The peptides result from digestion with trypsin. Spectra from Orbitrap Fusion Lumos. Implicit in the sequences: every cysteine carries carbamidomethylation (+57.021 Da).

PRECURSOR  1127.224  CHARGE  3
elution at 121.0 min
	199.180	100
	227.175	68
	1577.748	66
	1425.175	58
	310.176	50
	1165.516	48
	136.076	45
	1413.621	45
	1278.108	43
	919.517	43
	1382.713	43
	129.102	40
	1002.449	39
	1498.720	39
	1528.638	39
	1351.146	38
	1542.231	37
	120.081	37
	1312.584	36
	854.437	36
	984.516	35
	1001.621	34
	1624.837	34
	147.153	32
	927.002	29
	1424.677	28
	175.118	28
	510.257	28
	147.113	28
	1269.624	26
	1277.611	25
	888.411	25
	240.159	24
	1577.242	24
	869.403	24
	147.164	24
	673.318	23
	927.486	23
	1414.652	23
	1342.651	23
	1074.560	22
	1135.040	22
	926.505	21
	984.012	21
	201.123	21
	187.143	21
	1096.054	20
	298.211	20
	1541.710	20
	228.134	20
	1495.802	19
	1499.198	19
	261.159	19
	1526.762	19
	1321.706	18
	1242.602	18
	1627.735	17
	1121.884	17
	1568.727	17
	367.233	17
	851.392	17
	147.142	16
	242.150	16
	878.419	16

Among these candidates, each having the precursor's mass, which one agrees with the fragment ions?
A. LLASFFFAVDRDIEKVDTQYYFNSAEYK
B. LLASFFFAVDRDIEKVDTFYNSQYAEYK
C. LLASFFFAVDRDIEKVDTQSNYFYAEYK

B, i.e. LLASFFFAVDRDIEKVDTFYNSQYAEYK. The number of matched b and y ions is 21 for A, 25 for B and 22 for C.

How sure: 99%
Peak identities: 120.081 F immonium | 129.102 y1-18 | 136.076 Y immonium | 147.113 y1 | 199.180 a2 | 227.175 b2 | 298.211 b3 | 310.176 y2 | 367.233 b4-18 | 510.257 y4 | 673.318 y5 | 869.403 y14-18^2 | 878.419 y14^2 | 888.411 y7 | 926.505 b16^2 | 927.002 b16^2+i | 984.012 b17^2 | 984.516 b17^2+i | 1002.449 y8 | 1135.040 y18^2 | 1165.516 y9 | 1277.611 y21^2 | 1278.108 y21^2+i | 1312.584 y10 | 1351.146 y22^2 | 1382.713 b12 | 1413.621 y11 | 1424.677 y23^2 | 1425.175 y23^2+i | 1495.802 b13 | 1526.762 b26-18^2 | 1528.638 y12 | 1541.710 y25^2 | 1568.727 y26-17^2 | 1577.242 y26^2 | 1577.748 y26^2+i | 1624.837 b14 | 1627.735 y13